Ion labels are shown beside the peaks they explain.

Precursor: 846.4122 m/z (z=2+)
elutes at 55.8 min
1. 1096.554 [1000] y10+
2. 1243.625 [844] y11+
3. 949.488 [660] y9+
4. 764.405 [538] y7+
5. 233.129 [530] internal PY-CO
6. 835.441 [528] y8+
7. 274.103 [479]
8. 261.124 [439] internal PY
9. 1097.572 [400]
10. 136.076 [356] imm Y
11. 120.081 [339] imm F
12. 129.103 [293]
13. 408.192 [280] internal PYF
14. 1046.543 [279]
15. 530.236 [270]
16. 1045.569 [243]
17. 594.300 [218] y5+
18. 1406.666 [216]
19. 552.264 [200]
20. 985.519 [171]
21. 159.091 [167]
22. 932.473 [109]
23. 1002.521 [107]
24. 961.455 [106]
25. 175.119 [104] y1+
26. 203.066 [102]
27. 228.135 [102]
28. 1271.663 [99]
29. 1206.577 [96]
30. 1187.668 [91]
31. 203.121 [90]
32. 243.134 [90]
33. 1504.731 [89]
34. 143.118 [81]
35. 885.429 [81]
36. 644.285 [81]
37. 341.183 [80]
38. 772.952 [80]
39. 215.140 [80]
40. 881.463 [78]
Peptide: TSPYFFNAGLFNTGR
Estimated probability: 99%
Formula: C79H110N20O22 | Monoisotopic mass: 1690.8104 Da | Mass error: -0.3 ppm | Share of listed intensity explained: 57% | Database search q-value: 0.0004 | Measured neutral mass: 1690.810 Da

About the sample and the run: Proteins were digested with trypsin. The fragmentation method was HCD, and the measurements were made on Q Exactive HF.